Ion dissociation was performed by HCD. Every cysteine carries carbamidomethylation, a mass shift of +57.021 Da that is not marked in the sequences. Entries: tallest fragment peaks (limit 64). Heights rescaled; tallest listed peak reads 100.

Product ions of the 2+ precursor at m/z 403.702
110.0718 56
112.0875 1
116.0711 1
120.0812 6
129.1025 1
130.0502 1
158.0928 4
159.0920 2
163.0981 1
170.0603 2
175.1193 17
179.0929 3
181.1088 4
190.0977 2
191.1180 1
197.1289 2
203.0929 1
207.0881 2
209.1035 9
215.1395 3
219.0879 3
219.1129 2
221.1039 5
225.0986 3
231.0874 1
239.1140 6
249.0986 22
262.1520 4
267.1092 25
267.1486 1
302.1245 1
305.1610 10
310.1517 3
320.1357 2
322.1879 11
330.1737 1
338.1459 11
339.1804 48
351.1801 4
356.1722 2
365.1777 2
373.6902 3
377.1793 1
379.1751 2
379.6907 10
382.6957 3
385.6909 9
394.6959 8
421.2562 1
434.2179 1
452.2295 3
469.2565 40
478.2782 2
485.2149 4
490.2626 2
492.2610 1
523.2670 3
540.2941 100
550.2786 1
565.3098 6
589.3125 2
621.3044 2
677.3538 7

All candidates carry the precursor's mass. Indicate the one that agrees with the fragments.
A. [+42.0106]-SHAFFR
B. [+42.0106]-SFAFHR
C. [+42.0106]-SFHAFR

A; [+42.0106]-SHAFFR.

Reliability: very high
Ion assignments: 110.0718 -> immonium H | 112.0875 -> immonium R-NH3 | 120.0812 -> immonium F | 130.0502 -> b1+ | 158.0928 -> y1-NH3+ | 175.1193 -> y1+ | 181.1088 -> internal HA-CO | 191.1180 -> internal AF-CO | 209.1035 -> internal HA | 219.1129 -> internal AF | 239.1140 -> a2+ | 249.0986 -> b2-H2O+ | 267.1092 -> b2+ | 305.1610 -> y2-NH3+ | 310.1517 -> a3+ | 320.1357 -> b3-H2O+ | 322.1879 -> y2+ | 338.1459 -> b3+ | 339.1804 -> y5++ | 356.1722 -> internal HAF | 394.6959 -> prec-H2O++ | 452.2295 -> y3-NH3+ | 469.2565 -> y3+ | 485.2149 -> b4+ | 523.2670 -> y4-NH3+ | 540.2941 -> y4+ | 677.3538 -> y5+